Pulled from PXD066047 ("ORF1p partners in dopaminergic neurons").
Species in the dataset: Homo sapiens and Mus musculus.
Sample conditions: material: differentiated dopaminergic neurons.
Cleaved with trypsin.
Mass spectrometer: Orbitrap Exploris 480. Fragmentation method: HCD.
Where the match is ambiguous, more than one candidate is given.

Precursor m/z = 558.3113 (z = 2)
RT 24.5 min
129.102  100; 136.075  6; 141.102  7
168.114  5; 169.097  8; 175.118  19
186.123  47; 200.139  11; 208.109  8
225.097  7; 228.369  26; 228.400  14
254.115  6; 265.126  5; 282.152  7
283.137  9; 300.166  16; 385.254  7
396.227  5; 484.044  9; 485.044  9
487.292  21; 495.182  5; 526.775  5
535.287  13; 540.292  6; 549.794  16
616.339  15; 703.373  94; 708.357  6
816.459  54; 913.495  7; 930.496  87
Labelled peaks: y1 (175.118), y4 (487.292), y5 (616.339), y6 (703.373), y7 (816.459), y8 (930.496), b2 (186.123), b3 (300.166), b2-H2O (168.114), b2-NH3 (169.097), b3-H2O (282.152), b3-NH3 (283.137), b4-NH3 (396.227), precursor-NH3(2+) (549.794)
Shortlist:
#1 GKNLSEAQLR [secure]
Molecular formula: C46H82N16O16
Precursor error: -1.3 ppm
Share of listed intensity explained: 61%
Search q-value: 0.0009
Protein: Calmodulin-like protein 5 (CALML5, Q9NZT1)
Location: 41-50